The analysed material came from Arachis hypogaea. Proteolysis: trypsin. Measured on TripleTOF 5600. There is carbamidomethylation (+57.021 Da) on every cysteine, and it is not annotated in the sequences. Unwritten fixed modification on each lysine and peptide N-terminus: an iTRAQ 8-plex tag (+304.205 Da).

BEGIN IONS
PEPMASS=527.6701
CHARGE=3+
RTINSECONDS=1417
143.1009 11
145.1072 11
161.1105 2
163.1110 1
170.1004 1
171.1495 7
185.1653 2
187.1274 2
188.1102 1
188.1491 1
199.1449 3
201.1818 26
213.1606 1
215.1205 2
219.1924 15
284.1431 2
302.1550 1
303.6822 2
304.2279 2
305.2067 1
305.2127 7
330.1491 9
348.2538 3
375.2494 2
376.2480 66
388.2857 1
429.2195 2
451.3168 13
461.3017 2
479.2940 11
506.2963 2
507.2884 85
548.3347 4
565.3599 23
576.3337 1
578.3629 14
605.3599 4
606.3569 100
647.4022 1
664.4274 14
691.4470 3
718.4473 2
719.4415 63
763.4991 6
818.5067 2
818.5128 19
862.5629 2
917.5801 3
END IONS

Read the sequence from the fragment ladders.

With a charge of 3+, the precursor at m/z 527.6701 amounts to 1579.988 Da as a neutral molecule.

Series: y; read from: C-terminus; start: water plus a proton (19.018):
y1 451.3168: +432.2990 = K(+304.21)
y2 565.3599: +114.0431 = N
y3 664.4274: +99.0675 = V
y4 763.4991: +99.0717 = V
y5 862.5629: +99.0638 = V
MH+ exceeds the last y ion by 718.43, corresponding to unidentified residues

b ladder from the N-terminus, baseline proton = 1.007:
b1 376.2480: +375.2407 = A with the terminal +304.21
b2 507.2884: +131.0404 = M
b3 606.3569: +99.0685 = V
b4 719.4415: +113.0846 = L/I
b5 818.5128: +99.0713 = V
b6 917.5801: +99.0673 = V
Remaining mass between the last b ion and MH+ - H2O: 645.41 = unidentified residues

The peptide AMVIVVVNK is the match, with a theoretical mass of 1579.994 Da. Caveat: nothing in these steps tells L from I.

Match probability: 99%
Fragment ions: 171.15: internal VV-CO, 185.17: internal VI-CO, 199.14: internal VV, 213.16: internal VI, 305.21: intact tag, 348.25: a1, 376.25: b1, 451.32: y1, 479.29: a2, 507.29: b2, 548.33: y2-NH3, 565.36: y2, 578.36: a3, 606.36: b3, 647.40: y3-NH3, 664.43: y3, 691.45: a4, 719.44: b4, 763.50: y4, 818.51: b5, 862.56: y5, 917.58: b6